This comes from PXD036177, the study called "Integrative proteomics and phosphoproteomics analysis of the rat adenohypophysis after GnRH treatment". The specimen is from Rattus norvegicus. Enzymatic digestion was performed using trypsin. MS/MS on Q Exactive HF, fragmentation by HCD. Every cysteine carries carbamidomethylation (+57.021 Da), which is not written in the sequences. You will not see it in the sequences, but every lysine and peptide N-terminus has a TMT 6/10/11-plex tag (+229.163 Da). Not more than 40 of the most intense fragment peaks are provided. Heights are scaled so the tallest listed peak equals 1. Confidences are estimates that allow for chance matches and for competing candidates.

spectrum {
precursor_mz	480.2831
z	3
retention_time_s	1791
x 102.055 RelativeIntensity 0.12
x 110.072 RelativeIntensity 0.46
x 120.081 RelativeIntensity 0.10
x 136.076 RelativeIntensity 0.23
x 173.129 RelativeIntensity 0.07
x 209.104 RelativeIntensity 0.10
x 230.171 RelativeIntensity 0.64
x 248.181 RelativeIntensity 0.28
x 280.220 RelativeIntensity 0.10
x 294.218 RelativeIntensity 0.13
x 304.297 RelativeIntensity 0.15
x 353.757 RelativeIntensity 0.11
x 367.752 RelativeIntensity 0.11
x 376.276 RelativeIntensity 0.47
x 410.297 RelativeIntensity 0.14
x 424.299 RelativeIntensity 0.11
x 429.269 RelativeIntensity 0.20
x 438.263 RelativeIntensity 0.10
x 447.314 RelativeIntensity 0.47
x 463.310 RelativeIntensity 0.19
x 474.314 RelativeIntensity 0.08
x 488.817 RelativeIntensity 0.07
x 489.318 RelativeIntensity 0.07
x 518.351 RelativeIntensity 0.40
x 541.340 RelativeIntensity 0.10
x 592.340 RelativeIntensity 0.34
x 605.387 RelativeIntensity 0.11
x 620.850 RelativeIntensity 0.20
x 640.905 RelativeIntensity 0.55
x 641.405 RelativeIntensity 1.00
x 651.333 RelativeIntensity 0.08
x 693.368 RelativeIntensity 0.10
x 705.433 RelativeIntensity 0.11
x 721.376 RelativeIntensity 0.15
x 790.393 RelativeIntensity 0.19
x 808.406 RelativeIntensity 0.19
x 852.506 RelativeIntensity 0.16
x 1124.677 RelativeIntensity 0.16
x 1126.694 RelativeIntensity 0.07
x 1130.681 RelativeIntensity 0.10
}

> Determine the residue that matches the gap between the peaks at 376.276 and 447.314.
The gap amounts to 71.038; the matching residue is alanine (A) at residue mass 71.037.

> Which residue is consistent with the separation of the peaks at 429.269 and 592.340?
Gap 163.071: tyrosine (Y), residue mass 163.063.

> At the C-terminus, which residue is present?
It is lysine (K).

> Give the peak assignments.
{"376.28": "y1", "447.31": "y2", "518.35": "y3", "429.27": "b2", "592.34": "b3", "721.38": "b4", "808.41": "b5", "790.39": "b5-H2O", "102.06": "imm. E", "136.08": "imm. Y", "230.17": "cleaved tag"}

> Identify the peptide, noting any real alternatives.
- AQYESLAAK	0.99

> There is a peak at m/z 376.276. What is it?
The ion y1 gives the peak at m/z 376.276; it corresponds to the last residue (K), charge 1+.